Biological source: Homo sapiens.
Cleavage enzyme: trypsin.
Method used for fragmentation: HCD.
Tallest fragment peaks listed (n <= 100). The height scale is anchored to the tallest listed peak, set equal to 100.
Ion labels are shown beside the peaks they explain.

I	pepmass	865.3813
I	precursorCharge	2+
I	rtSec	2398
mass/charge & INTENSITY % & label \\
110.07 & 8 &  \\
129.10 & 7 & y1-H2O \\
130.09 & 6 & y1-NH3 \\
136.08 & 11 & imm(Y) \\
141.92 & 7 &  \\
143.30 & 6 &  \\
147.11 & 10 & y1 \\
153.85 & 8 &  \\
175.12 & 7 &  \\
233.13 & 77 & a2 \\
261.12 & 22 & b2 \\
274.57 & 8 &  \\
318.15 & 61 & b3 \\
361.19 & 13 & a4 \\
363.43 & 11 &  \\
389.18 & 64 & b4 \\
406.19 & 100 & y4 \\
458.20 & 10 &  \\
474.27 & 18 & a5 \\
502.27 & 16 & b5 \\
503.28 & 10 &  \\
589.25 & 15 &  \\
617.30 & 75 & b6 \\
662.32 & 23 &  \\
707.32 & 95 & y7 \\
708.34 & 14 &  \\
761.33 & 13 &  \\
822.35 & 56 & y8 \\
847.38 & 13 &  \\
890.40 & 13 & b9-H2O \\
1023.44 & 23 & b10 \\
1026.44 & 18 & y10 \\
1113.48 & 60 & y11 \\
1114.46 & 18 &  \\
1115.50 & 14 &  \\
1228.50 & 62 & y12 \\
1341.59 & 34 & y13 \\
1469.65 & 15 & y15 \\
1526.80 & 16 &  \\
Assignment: PYGALDSGFN[Deamidated]SVDSGDK
Est. probability: 0.99
PTMs: deamidation on N10
Monoisotopic mass: 1728.7479 Da
Share of listed intensity explained: 81%
Measured neutral mass: 1728.748 Da